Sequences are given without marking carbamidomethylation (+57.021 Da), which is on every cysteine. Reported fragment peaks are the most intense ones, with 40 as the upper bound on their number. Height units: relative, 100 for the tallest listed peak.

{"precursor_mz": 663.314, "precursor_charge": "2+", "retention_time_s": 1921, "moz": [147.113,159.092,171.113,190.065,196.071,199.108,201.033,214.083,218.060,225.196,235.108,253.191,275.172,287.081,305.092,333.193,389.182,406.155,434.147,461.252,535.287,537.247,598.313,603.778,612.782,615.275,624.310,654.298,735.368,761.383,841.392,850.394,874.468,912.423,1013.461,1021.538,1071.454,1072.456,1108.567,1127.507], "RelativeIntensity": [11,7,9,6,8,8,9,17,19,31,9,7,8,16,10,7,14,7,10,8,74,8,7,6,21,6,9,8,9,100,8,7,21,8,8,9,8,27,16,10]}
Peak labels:
147.113,y1
190.065,a2
218.060,b2
235.108,int(SF)
275.172,y2
287.081,b3-H2O
305.092,b3
389.182,int(PYQ)
434.147,b4-H2O
535.287,y4
615.275,int(PEPYQ)
761.383,y6
874.468,y7
1021.538,y8
1108.567,y9
Match: GCSFLPEPYQK [0.99]
PTMs: only the fixed ones
Chemical formula: C60H88N14O18S
Calculated mass: 1324.6122 Da
Intensity explained: 56%
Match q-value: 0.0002
Source protein: Prosaposin (PSAP, F6YQM5)
Position in protein: 438-448

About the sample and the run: Sample origin: Equus caballus. enzyme=trypsin. The spectra come from Q Exactive HF, and fragmentation was by HCD.